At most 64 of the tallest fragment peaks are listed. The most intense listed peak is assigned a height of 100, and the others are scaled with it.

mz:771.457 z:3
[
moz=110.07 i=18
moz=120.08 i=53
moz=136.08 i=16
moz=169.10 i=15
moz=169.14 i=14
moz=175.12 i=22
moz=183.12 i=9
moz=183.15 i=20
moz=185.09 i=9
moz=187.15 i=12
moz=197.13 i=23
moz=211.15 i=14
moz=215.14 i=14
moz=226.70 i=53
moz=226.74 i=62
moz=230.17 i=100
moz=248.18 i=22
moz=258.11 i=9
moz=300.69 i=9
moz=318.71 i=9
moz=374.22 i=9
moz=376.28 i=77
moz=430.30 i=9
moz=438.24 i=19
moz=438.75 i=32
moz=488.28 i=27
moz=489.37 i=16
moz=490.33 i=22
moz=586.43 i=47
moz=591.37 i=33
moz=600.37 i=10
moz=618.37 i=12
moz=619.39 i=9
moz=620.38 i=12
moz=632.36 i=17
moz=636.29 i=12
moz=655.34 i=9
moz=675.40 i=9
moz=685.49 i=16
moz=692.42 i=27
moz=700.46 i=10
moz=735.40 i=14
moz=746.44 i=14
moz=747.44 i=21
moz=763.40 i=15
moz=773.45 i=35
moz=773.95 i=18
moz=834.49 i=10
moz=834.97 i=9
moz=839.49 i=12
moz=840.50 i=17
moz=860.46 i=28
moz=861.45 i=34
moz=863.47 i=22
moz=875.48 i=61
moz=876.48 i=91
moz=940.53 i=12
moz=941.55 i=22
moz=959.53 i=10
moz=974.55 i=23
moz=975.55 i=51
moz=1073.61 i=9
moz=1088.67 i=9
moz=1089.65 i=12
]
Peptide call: (+229.16)-SLSTQEVITALTFTTNK(+229.16)
Certainty: high
Modified residues: a TMT 6/10/11-plex tag on the N-terminus and a TMT 6/10/11-plex tag on K17; Chemical formula: C97[13C]8H176N22[15N]2O33; Theoretical neutral mass: 2311.3041 Da; Share of listed intensity explained: 33%; Bonds covered: 11 of 16; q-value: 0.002; Precursor neutral mass: 2311.349 Da; Order not fixed by the main ion series: S1-L2, S3-T4, I8-L11
Explained peaks:
[
moz=110.07 i=18 ion=?
moz=120.08 i=53 ion=immonium F
moz=136.08 i=16 ion=?
moz=169.10 i=15 ion=?
moz=169.14 i=14 ion=?
moz=175.12 i=22 ion=?
moz=183.12 i=9 ion=?
moz=183.15 i=20 ion=?
moz=185.09 i=9 ion=?
moz=187.15 i=12 ion=?
moz=197.13 i=23 ion=?
moz=211.15 i=14 ion=?
moz=215.14 i=14 ion=?
moz=226.70 i=53 ion=?
moz=226.74 i=62 ion=?
moz=230.17 i=100 ion=intact tag
moz=248.18 i=22 ion=?
moz=258.11 i=9 ion=?
moz=300.69 i=9 ion=?
moz=318.71 i=9 ion=?
moz=374.22 i=9 ion=?
moz=376.28 i=77 ion=y1
moz=430.30 i=9 ion=b2
moz=438.24 i=19 ion=?
moz=438.75 i=32 ion=?
moz=488.28 i=27 ion=?
moz=489.37 i=16 ion=?
moz=490.33 i=22 ion=y2
moz=586.43 i=47 ion=?
moz=591.37 i=33 ion=y3
moz=600.37 i=10 ion=b4-18
moz=618.37 i=12 ion=b4
moz=619.39 i=9 ion=b4 M+1
moz=620.38 i=12 ion=?
moz=632.36 i=17 ion=?
moz=636.29 i=12 ion=?
moz=655.34 i=9 ion=?
moz=675.40 i=9 ion=y4-17
moz=685.49 i=16 ion=?
moz=692.42 i=27 ion=y4
moz=700.46 i=10 ion=?
moz=735.40 i=14 ion=?
moz=746.44 i=14 ion=b5
moz=747.44 i=21 ion=?
moz=763.40 i=15 ion=?
moz=773.45 i=35 ion=?
moz=773.95 i=18 ion=?
moz=834.49 i=10 ion=?
moz=834.97 i=9 ion=?
moz=839.49 i=12 ion=y5
moz=840.50 i=17 ion=?
moz=860.46 i=28 ion=?
moz=861.45 i=34 ion=?
moz=863.47 i=22 ion=?
moz=875.48 i=61 ion=b6
moz=876.48 i=91 ion=?
moz=940.53 i=12 ion=y6
moz=941.55 i=22 ion=?
moz=959.53 i=10 ion=?
moz=974.55 i=23 ion=b7
moz=975.55 i=51 ion=?
moz=1073.61 i=9 ion=?
moz=1088.67 i=9 ion=?
moz=1089.65 i=12 ion=?
]

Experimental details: The sample is from Arabidopsis thaliana. Recorded for this sample: material: whole seedlings. Protease for the digest: trypsin. How were the spectra acquired? On Q Exactive, using HCD.